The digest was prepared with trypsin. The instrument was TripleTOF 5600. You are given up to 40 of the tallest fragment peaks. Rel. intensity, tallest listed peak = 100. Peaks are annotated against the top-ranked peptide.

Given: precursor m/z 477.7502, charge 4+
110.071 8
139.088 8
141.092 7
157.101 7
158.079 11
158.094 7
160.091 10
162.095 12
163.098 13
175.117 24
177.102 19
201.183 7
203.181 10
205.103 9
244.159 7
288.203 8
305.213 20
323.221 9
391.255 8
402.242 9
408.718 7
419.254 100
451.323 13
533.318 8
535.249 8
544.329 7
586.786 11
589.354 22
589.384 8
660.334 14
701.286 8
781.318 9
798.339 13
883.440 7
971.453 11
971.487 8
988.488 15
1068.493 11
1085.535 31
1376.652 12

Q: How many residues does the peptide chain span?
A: Number of residues: 14.

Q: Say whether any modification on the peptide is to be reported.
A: Yes, it bears an iTRAQ 8-plex tag on the N-terminus.

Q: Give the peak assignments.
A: y1-NH3 (158.094); y1 (175.117); y2 (288.203); intact tag (305.213); a1 (391.255); y3 (402.242); y6++ (408.718); b1 (419.254); y10++ (586.786); b3 (589.354); y5 (660.334); y8-NH3 (971.453); y8 (988.488); y9-NH3 (1068.493); y9 (1085.535); y12 (1376.652)

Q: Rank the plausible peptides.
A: (itraq8)-NLGFSPGDREENIR
Match probability: 0.99
Not ruled out: n/a

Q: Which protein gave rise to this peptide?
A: 3'-phosphoadenosine 5'-phosphosulfate synthase 2 (PAPSS2, A0ABI7WD07), residues 99 to 112.

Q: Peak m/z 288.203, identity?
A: Assignment for m/z 288.203: y2, i.e. the last 2 residues (IR), charge 1+.